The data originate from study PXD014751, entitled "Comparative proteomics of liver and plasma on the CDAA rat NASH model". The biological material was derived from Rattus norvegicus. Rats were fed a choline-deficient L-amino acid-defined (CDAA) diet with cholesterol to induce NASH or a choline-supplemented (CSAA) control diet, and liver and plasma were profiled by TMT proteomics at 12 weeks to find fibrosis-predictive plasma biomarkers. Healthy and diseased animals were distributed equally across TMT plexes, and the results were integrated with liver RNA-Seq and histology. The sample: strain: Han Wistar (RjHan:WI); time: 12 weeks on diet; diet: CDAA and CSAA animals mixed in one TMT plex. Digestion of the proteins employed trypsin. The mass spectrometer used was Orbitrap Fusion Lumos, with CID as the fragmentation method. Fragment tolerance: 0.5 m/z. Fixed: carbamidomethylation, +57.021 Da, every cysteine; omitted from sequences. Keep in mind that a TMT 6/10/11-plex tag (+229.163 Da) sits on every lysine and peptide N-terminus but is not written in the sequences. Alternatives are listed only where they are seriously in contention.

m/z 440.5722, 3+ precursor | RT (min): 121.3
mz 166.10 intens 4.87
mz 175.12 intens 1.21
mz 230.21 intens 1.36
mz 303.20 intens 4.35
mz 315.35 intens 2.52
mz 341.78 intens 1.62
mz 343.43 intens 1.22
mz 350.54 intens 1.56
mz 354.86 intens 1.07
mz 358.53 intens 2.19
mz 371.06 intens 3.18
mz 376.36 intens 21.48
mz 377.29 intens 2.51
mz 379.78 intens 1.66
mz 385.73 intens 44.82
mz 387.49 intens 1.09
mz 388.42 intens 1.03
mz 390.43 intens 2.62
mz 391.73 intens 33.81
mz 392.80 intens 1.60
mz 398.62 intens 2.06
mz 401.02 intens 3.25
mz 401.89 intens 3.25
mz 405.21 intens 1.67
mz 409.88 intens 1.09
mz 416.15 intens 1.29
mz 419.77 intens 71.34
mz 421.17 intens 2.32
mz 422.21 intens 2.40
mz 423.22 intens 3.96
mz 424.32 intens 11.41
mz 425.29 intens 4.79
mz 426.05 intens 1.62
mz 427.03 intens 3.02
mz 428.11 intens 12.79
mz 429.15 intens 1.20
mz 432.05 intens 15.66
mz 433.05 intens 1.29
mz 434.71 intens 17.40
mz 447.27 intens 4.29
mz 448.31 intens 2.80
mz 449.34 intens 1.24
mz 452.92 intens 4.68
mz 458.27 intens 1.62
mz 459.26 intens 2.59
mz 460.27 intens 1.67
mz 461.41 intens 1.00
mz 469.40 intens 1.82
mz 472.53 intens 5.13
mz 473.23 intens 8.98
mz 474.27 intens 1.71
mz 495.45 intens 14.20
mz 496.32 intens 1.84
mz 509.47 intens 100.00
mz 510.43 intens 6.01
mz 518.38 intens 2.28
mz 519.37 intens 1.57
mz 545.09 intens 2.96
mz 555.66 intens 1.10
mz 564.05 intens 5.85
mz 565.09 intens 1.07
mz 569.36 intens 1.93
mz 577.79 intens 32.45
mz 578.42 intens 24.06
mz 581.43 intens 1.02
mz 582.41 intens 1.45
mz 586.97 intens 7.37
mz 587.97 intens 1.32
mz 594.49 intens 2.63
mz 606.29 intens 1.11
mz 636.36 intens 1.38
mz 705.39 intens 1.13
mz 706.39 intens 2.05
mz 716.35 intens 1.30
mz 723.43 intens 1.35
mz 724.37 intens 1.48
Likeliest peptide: QDRFAGLHF - near certain, 99%
Mods: only the fixed ones | Cleavages seen: 3 of 8 | Measured neutral mass: 1318.695 Da
Peak labels: 509.47 [b7 2+]; 385.73 [b8 3+]; 577.79 [b8 2+]; 434.71 [p-H2O 3+]; 424.32 [y7 2+ or b5 2+]; 473.23 [y4 or b2]; 166.10 [y1]; 452.92 [b6 2+]; 303.20 [y2]